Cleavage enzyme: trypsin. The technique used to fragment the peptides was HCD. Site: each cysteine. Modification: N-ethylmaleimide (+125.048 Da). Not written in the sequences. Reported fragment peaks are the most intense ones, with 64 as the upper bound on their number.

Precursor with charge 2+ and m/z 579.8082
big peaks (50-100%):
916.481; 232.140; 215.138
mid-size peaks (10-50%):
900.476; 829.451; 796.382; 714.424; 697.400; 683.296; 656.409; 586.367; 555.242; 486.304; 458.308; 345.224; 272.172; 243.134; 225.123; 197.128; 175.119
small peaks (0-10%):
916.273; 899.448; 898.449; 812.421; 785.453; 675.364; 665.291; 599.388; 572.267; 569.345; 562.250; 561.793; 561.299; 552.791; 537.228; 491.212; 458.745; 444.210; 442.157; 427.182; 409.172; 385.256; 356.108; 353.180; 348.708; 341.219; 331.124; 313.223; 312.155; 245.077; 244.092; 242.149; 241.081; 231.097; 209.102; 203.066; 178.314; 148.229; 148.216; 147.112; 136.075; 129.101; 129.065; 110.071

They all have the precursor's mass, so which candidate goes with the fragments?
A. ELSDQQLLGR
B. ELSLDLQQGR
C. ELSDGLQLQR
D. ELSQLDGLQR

Final answer: A, ELSDQQLLGR. How many b and y ions match? 10 for A, 6 for B, 6 for C and 5 for D.

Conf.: 0.99
Peak annotations: 175.12 y1, 203.07 SD internal, 215.14 a2, 225.12 b2-H2O, 232.14 y2, 242.15 QL internal, 243.13 b2, 244.09 DQ internal, 312.16 b3-H2O, 331.12 SDQ internal, 345.22 y3, 427.18 b4-H2O, 444.21 LSDQ internal, 458.31 y4, 458.75 y8²⁺, 555.24 b5-H2O, 569.35 y5-NH3, 586.37 y5, 683.30 b6-H2O, 697.40 y6-NH3, 714.42 y6, 796.38 b7-H2O, 812.42 y7-NH3, 829.45 y7, 899.45 y8-NH3, 916.48 y8